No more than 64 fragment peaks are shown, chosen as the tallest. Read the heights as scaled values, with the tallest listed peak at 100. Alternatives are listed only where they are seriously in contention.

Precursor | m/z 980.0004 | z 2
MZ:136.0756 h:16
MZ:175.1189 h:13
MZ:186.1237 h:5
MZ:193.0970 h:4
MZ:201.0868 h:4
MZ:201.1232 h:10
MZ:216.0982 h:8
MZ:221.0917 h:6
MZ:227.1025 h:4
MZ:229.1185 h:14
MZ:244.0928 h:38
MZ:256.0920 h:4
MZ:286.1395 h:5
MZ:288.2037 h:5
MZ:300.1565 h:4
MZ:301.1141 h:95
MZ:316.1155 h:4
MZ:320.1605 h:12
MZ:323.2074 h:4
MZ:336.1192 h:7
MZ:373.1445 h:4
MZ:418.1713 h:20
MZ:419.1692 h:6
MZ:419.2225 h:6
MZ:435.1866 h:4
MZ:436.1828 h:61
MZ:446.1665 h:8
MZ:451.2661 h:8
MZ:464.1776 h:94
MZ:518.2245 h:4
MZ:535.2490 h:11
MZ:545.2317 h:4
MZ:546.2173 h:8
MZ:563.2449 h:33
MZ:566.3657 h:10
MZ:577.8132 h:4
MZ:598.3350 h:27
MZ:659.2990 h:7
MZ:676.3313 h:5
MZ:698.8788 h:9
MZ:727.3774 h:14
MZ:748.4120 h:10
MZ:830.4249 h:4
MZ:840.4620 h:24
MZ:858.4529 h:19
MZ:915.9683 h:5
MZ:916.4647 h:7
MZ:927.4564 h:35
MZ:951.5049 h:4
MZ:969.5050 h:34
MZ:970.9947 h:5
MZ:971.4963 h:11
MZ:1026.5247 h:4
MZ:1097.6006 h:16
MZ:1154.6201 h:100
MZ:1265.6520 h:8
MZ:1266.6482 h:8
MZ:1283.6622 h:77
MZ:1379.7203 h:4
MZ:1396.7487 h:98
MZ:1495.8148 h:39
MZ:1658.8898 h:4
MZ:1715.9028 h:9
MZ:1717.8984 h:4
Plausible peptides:
  (+57.02)-ADGYVLEGKELEFYLR (75%)
  AD(+57.02)GYVLEGKELEFYLR (5%)
  something unlisted (20%)
Precursor neutral mass: 1957.986 Da
Assigned peaks under the best match: y(1) (175.1189), y(2) (288.2037), y(3) (451.2661), y(4) (598.3350), y(5) (727.3774), y(6) (840.4620), y(7) (969.5050), y(8) (1097.6006), y(9) (1154.6201), y(9)^2 (577.8132), y(10) (1283.6622), y(11) (1396.7487), y(11)^2 (698.8788), y(12) (1495.8148), y(12)^2 (748.4120), y(13) (1658.8898), y(14) (1715.9028), y(14)^2 (858.4529), y(15)^2 (915.9683), b(2) (244.0928), b(3) (301.1141), b(4) (464.1776), b(5) (563.2449), b(6) (676.3313), y(10)-H2O (1265.6520), y(10)-NH3 (1266.6482), y(11)-NH3 (1379.7203), b(4)-H2O (446.1665), b(5)-H2O (545.2317), a(2) (216.0982), a(4) (436.1828), a(5) (535.2490), prec-H2O^2 (970.9947), internal GK (186.1237), internal GY-CO (193.0970), internal GY (221.0917), internal LEG (300.1565), internal GYV (320.1605), internal DGY (336.1192), internal DGYV (435.1866), Y immonium (136.0756), y(15)^2 isotope (916.4647), prec-H2O^2 isotope (971.4963)

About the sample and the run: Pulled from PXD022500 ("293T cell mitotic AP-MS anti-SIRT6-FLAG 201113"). This sample is of Homo sapiens origin. Paclitaxel-arrested 293T cells lysed, anti-FLAG immunoprecipitation, SDS-PAGE, in-gel tryptic digestion; nano-LC C18 120 min gradient, Q Exactive HF-X DDA, ion trap CID MS/MS; Sequest HT/Proteome Discoverer and SAINT scoring. Experimental condition: strain: HEK293T; material: cells; treatment: paclitaxel (mitotic arrest); time: mitosis; medium: DMEM with 10% fetal bovine serum; extract: anti-FLAG immunoprecipitation, in-gel digest. The protein sample was treated with trypsin for digestion. Precursor fragmentation: HCD.